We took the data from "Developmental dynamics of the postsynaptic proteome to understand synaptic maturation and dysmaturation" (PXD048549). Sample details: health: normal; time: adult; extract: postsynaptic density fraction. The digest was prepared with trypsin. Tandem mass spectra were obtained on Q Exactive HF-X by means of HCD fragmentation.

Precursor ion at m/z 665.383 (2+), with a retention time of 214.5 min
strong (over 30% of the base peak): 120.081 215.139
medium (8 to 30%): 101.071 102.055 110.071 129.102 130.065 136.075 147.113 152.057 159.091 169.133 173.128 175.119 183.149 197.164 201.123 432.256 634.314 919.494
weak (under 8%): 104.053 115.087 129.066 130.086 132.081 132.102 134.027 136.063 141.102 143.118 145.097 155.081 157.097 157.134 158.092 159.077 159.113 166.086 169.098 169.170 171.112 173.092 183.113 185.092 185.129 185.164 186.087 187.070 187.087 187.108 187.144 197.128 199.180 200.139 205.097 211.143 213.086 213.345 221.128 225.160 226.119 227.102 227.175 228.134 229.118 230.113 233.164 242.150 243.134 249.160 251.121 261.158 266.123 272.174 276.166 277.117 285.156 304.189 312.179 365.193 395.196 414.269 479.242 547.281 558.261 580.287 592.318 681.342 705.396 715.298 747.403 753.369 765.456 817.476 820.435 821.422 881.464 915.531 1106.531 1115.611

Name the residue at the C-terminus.
V (valine).

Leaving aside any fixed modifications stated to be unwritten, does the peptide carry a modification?
No.

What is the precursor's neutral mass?
1328.751 Da, which is the difference m/z − 1.00728 multiplied by 2.

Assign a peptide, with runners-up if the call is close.
GHAVNLLDVPVPV
Estimated probability: 99%
Could also be: none found

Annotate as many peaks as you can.
imm(H) 110.071, y2-H2O+ 197.128, y2+ 215.139, b3+ 266.123, internal-AVN 285.156, b4+ 365.193, b5+ 479.242, b6+ 592.318, b7+ 705.396, b8+ 820.435, b9+ 919.494, b11+ 1115.611

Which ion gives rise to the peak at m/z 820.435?
The annotation at m/z 820.435 is b8+, which stands for the first 8 residues (GHAVNLLD), charge 1+.

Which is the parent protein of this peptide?
Dynamin-1-like protein (Dnm1l, Q8K1M6, Mus musculus), residues 620 to 632 (shared; other genes: 1).